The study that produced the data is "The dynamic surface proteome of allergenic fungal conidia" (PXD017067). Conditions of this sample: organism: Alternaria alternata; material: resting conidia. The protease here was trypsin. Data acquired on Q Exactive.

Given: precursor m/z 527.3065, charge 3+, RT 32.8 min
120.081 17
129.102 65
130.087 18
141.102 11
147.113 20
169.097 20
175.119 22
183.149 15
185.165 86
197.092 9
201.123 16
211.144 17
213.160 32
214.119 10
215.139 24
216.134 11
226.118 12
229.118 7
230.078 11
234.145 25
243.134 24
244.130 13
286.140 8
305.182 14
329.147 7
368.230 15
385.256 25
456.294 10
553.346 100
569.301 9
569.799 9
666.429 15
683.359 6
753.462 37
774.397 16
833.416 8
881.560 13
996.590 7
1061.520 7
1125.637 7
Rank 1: IVLEEDKSLPAPIR
P(correct): 99%
Chemical formula: C71H122N18O22; Calculated mass: 1578.8981 Da; Precursor error: -0.3 ppm; Intensity explained: 64%; Observed mass: 1578.898 Da
Fragment assignments:
175.12,y1
385.26,y3
456.29,y4
553.35,y5
666.43,y6
753.46,y7
881.56,y8
996.59,y9
213.16,b2
368.23,y3-NH3
185.17,a2
141.10,int(PA-CO)
169.10,int(PA)
183.15,int(LP-CO)
201.12,int(SL)
211.14,int(LP)
215.14,int(LE-CO)
216.13,int(KS)
243.13,int(LE)
244.13,int(DK)